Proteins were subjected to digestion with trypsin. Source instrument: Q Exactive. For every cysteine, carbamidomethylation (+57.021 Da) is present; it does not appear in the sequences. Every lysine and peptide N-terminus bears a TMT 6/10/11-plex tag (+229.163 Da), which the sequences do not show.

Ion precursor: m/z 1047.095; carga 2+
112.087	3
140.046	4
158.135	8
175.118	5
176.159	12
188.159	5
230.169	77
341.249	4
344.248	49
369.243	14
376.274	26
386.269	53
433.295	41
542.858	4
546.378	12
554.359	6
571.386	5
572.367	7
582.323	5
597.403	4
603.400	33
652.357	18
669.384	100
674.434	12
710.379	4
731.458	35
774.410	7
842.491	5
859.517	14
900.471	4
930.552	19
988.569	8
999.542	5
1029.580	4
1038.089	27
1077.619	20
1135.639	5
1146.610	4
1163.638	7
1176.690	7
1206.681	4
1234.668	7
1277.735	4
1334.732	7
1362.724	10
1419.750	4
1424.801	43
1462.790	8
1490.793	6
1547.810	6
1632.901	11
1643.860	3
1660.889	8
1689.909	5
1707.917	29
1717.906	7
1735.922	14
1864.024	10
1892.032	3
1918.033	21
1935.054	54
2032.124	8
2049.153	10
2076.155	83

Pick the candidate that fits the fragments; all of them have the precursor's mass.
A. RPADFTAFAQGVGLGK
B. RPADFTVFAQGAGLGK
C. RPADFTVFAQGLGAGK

B - RPADFTVFAQGAGLGK. Matches (b and y ions) = 16 for A, 27 for B and 22 for C.

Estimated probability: 0.99
Assigned peaks: {"b4": 669.384, "cleaved tag": 230.169, "b1": 386.269, "y12": 1424.801, "y2": 433.295, "y6": 731.458, "y4": 603.400, "y15": 1707.917, "p-H2O^2+": 1038.089, "y1": 376.274, "y9": 1077.619, "y8": 930.552, "b4-NH3": 652.357, "y7": 859.517, "y5": 674.434, "y3": 546.378, "a14": 1632.901, "b10": 1362.724, "a12": 1462.790, "b14": 1660.889, "b13^2+": 774.410, "a10": 1334.732, "b8": 1163.638, "b9": 1234.668, "y10": 1176.690, "b15": 1717.906, "b13": 1547.810, "b12": 1490.793, "b3": 554.359, "a8": 1135.639, "b8^2+": 582.323, "y7-NH3": 842.491, "b7-NH3": 999.542, "y15-H2O": 1689.909, "b6-NH3": 900.471, "a9": 1206.681, "b8-NH3": 1146.610, "b11": 1419.750, "y11": 1277.735, "b11^2+": 710.379, "b14-NH3": 1643.860, "Imm-R-NH3": 112.087}